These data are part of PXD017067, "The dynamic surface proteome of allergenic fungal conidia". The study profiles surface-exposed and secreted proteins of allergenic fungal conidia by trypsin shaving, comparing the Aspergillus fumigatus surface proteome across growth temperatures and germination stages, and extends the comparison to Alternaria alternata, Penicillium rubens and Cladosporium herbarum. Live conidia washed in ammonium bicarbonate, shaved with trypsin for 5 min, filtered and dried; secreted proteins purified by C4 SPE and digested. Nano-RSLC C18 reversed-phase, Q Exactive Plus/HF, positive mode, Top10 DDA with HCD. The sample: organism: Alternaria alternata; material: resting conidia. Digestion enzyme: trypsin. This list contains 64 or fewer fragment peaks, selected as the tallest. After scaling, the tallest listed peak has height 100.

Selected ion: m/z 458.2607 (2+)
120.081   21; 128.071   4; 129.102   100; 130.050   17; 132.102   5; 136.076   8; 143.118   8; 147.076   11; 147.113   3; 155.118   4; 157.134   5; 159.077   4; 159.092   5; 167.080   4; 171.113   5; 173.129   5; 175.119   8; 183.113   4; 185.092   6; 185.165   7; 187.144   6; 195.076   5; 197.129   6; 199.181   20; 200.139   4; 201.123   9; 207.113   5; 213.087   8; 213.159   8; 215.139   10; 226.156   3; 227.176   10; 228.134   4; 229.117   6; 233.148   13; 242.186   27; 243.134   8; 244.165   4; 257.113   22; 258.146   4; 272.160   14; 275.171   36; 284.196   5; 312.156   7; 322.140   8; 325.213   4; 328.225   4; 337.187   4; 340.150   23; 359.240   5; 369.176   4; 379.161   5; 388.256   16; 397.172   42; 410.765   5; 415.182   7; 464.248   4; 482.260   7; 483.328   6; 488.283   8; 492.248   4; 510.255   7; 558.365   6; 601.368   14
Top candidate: EDLGIGIAK [0.80]; else GLLEDLGAK [0.15]
More than one peptide fits the precursor and some of the fragments.
Observed mass: 914.507 Da
Marked peaks (first sequence): y1-H2O (129.102) | b4-H2O (397.172) | b3-H2O (340.150) | y4 (388.256) | y2-NH3 (201.123) | b5-H2O (510.255) | b4 (415.182) | y6 (558.365) | y2-H2O (200.139) | y1 (147.113)